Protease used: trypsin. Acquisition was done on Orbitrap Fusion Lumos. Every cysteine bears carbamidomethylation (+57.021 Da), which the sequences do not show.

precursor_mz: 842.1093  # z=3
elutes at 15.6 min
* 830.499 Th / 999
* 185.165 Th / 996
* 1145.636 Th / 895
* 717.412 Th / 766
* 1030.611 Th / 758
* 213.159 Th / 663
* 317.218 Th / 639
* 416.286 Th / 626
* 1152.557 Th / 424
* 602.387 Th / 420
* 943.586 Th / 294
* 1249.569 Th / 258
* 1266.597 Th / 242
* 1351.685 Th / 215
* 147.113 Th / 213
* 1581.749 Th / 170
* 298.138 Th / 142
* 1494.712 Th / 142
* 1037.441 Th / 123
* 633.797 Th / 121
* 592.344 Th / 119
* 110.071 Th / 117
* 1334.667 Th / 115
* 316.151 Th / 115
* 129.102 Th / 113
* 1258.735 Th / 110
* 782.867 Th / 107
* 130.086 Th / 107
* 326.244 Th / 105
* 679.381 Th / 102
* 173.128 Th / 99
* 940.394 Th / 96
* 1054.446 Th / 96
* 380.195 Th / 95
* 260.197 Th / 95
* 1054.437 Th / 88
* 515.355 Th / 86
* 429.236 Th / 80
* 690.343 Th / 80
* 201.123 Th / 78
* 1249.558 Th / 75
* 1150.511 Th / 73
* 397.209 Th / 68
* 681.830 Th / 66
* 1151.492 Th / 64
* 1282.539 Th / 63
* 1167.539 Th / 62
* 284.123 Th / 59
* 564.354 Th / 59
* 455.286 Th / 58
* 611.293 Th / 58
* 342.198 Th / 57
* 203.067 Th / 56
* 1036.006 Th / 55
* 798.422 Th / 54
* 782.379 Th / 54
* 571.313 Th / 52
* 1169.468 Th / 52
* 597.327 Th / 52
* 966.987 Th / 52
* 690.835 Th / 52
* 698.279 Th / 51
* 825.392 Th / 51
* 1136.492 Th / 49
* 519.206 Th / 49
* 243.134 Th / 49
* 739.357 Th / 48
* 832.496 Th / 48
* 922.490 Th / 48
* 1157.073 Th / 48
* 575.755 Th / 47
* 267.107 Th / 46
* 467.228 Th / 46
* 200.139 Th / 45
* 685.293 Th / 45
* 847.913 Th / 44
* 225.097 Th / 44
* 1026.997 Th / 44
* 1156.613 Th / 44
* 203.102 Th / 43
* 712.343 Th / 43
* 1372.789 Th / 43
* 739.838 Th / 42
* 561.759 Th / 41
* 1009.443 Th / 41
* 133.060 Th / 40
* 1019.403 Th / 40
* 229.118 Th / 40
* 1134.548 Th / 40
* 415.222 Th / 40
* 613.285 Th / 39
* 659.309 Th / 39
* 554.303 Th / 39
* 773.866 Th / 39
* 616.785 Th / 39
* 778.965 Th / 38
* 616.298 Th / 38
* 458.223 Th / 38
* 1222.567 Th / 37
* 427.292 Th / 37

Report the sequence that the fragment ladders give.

Taking the precursor at m/z 842.1093 with its charge of 3+, we get a neutral mass of 2523.306 Da.

y-ion ladder, read starting at the C-terminus, from H2O plus a proton (19.018):
y1 147.113: +128.095 = K
y2 260.197: +113.084 = L/I
y3 317.218: +57.021 = G
y4 416.286: +99.068 = V
y5 515.355: +99.069 = V
y6 602.387: +87.032 = S
y7 717.412: +115.025 = D
y8 830.499: +113.087 = L/I
y9 943.586: +113.087 = L/I
y10 1030.611: +87.025 = S
y11 1145.636: +115.025 = D
y12 1258.735: +113.099 = L/I
Intact peptide (MH+) less the final y ion: 1265.58 = a gap that this step does not resolve

Reading from the N-terminal end, the b series starts at a proton (1.007):
b2 213.159: +212.152 = a mass that would fit L/I + V
b3 326.244: +113.085 = L/I
b4 455.286: +129.042 = E
b5 592.344: +137.058 = H
b6 679.381: +87.037 = S
b8 922.490: +243.109 = a mass that would fit D + K, or G + W
b10 1152.557: +230.067 = maybe D + D
b11 1266.597: +114.040 = N
b13 1494.712: +228.115 = a mass that would fit D + L/I, or E + V
b14 1581.749: +87.037 = S

That gives <212.152>LEHS<243.109><230.067>NLDSLLDSVVGLK; these steps do not settle the rest. L = Leu or Ile.

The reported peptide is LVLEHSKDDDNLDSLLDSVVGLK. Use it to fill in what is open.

212.152 Da is LV, whose residues add up to 212.152.
243.109 Da is KD, whose residues add up to 243.122.
230.067 Da is DD, whose residues add up to 230.054.
Calculated mass 2523.307 Da; observed 2523.306 Da.

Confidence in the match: high
Fragment ions: 110.071 is immonium H; 129.102 is y1-H2O+; 130.086 is y1-NH3+; 147.113 is y1+; 173.128 is int(SL-CO); 185.165 is a2+; 201.123 is int(SL); 203.067 is int(DS); 213.159 is b2+; 225.097 is int(HS); 229.118 is int(LD); 243.134 is int(LE); 260.197 is y2+; 267.107 is int(EH); 298.138 is int(LDS-H2O); 316.151 is int(LDS); 317.218 is y3+; 326.244 is b3+; 380.195 is int(LEH); 416.286 is y4+; 427.292 is a4+; 429.236 is int(LDSL); 455.286 is b4+; 515.355 is y5+; 592.344 is b5+; 602.387 is y6+; 633.797 is b11++; 679.381 is b6+; 681.830 is b12-NH3++; 690.343 is b12++; 717.412 is y7+; 782.867 is b14-NH3++; 830.499 is y8+; 847.913 is b15++; 922.490 is b8+; 943.586 is y9+; 966.987 is y18++; 1026.997 is y19-NH3++; 1030.611 is y10+; 1134.548 is b10-H2O+; 1145.636 is y11+; 1152.557 is b10+; 1249.569 is b11-NH3+; 1258.735 is y12+; 1266.597 is b11+; 1494.712 is b13+; 1581.749 is b14+